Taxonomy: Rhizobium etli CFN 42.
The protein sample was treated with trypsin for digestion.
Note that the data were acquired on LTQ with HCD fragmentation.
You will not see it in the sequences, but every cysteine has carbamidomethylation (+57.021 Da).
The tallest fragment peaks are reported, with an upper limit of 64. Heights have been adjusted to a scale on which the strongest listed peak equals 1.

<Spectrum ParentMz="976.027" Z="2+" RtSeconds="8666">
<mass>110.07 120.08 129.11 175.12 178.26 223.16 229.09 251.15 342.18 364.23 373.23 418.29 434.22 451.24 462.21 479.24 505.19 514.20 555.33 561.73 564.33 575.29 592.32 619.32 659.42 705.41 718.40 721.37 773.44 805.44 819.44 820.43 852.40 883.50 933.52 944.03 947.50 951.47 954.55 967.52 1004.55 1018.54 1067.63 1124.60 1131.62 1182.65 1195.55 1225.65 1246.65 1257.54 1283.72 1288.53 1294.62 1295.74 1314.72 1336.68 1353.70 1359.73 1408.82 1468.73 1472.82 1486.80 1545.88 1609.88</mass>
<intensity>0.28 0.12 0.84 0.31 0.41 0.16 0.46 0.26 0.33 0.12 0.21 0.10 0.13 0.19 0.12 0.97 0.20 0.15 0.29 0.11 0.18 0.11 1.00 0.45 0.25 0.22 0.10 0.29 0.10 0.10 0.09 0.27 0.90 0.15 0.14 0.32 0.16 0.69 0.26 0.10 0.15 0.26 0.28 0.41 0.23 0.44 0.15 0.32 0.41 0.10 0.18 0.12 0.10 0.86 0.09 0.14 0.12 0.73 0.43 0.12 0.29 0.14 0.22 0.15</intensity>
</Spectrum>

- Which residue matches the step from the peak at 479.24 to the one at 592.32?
  Delta = 113.08; match: leucine or isoleucine (L/I) (residue mass 113.08).

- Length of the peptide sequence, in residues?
  The peptide is 17 residues long.

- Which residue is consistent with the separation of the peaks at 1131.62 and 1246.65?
  Observed difference: 115.03. Matching residue: aspartate (D). Residue mass: 115.03.

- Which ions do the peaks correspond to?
  175.12 [y1 +R] | 619.32 [y5] | 718.40 [y6 +V] | 819.44 [y7 +T] | 947.50 [y8 +Q] | 1018.54 [y9 +A] | 1131.62 [y10 +L] | 1246.65 [y11 +D] | 1359.73 [y12 +I] | 1472.82 [y13 +I] | 1609.88 [y14 +H] | 805.44 [y14 2+] | 229.09 [b2 +NN] | 342.18 [b3 +I] | 479.24 [b4 +H] | 592.32 [b5 +I] | 705.41 [b6 +I] | 820.43 [b7 +D] | 933.52 [b8 +L] | 1004.55 [b9 +A] | 555.33 [y5-CH4SO] | 883.50 [y8-CH4SO] | 954.55 [y9-CH4SO] | 1067.63 [y10-CH4SO] | 1182.65 [y11-CH4SO] | 1295.74 [y12-CH4SO] | 1408.82 [y13-CH4SO] | 1545.88 [y14-CH4SO] | 773.44 [y14-CH4SO 2+] | 462.21 [b4-NH3] | 575.29 [b5-NH3] | 1314.72 [b12-H2O] | 451.24 [a4] | 564.33 [a5] | 944.03 [p-CH4SO 2+] | 967.52 [p-NH3 2+] | 223.16 [IH-CO internal] | 251.15 [IH internal] | 364.23 [IHI internal] | 110.07 [imm H]

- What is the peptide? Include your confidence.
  {"NNIHIIDLAQTVPM[+15.9949]LSR": "99%"}

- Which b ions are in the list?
  b2, b3, b4, b5, b6, b7, b8 and b9.

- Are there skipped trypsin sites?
  It has none.

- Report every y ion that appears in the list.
  y1, y5, y6, y7, y8, y9, y10, y11, y12, y13 and y14.

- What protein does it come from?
  Small ribosomal subunit protein uS2 (rpsB, Q2K8Y7), residues 38 to 54.